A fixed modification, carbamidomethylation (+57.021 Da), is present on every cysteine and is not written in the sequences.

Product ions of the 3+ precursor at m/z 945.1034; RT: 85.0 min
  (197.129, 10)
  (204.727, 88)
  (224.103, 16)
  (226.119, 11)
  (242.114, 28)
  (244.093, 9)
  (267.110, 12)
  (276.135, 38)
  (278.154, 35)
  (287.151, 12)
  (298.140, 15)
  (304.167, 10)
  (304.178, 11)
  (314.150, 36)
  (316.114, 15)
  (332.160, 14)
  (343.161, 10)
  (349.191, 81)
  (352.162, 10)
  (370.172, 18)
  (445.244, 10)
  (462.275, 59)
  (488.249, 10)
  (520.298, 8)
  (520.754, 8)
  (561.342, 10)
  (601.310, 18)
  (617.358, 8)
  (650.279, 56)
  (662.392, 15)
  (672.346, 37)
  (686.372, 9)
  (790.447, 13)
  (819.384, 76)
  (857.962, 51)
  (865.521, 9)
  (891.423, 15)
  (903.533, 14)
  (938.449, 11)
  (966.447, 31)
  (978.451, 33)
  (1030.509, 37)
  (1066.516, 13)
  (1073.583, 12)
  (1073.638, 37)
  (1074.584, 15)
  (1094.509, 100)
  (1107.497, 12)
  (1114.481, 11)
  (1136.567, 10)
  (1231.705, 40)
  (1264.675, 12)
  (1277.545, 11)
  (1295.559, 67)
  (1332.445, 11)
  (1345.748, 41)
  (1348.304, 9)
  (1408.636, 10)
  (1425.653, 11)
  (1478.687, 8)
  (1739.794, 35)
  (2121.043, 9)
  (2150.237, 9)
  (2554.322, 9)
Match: FRAPEAM(ox)FQPSFLGMESAGIHETTY
Match confidence: almost certain, 99%
Modified residues: oxidation on M7 | Formula: C127H185N31O39S2 | Theoretical neutral mass: 2832.2887 Da | Error: -0.1 ppm | Intensity explained: 45% | Backbone bonds with an ion: 12 of 24 | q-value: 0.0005
Assigned peaks:
- 650.279: y5
- 891.423: y8
- 978.451: y9
- 1107.497: y10
- 1295.559: y12
- 1408.636: y13
- 1739.794: y16
- 304.178: b2
- 601.310: b5
- 672.346: b6
- 819.384: b7
- 966.447: b8
- 1094.509: b9
- 1425.653: b12
- 1277.545: y12-H2O
- 287.151: b2-NH3
- 1030.509: b9-CH4SO
- 938.449: a8
- 1066.516: a9
- 298.140: APE internal
- 314.150: PSF-H2O internal
- 332.160: PSF internal
- 445.244: PSFL internal

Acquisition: Proteolytic enzyme: trypsin. MS/MS acquired on Q Exactive.